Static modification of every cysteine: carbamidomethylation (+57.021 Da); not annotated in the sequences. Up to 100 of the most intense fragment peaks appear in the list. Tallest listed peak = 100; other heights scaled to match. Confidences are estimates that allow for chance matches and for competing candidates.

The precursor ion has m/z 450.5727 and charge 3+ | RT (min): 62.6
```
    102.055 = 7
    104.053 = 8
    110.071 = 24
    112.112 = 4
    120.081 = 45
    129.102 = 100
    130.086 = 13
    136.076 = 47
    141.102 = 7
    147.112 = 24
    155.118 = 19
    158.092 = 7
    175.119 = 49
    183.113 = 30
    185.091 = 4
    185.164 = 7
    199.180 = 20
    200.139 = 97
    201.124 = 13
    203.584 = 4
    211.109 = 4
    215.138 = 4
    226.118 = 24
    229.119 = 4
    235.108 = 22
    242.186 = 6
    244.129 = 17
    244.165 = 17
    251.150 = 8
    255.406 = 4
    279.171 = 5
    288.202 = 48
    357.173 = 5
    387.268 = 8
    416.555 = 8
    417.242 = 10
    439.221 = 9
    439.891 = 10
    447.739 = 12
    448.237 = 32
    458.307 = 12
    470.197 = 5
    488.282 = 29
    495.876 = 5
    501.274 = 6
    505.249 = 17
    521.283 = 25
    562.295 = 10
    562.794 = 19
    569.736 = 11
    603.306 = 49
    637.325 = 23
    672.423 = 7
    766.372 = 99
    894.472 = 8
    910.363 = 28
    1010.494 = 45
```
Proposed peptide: NLIDKYDAELR
Certainty: firm
PTMs: none
Calculated monoisotopic mass: 1348.6987 Da
Precursor error: -1.8 ppm
Share of listed intensity explained: 44%
Cleavages seen: 8 of 10
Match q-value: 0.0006
Source protein: Laminin subunit gamma-1 (LanB2, P15215)
Position in protein: 1601-1611
Organism: Drosophila melanogaster
Measured neutral mass: 1348.696 Da
Interpreted peaks:
175.119: y1
288.202: y2
417.242: y3
488.282: y4
603.306: y5
766.372: y6
894.472: y7
447.739: y7 2+
505.249: y8 2+
158.092: y1-NH3
211.109: b2-NH3
439.221: b4-NH3
200.139: a2
201.124: int(ID-CO)
229.119: int(ID)
244.129: int(DK)
102.055: immonium E
136.076: immonium Y

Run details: Sample organism: Drosophila melanogaster. The sample: strain: w1118; material: sperm from seminal vesicles; time: 7 days old; medium: cornmeal medium. Proteolysis: trypsin. Spectra were acquired on Q Exactive.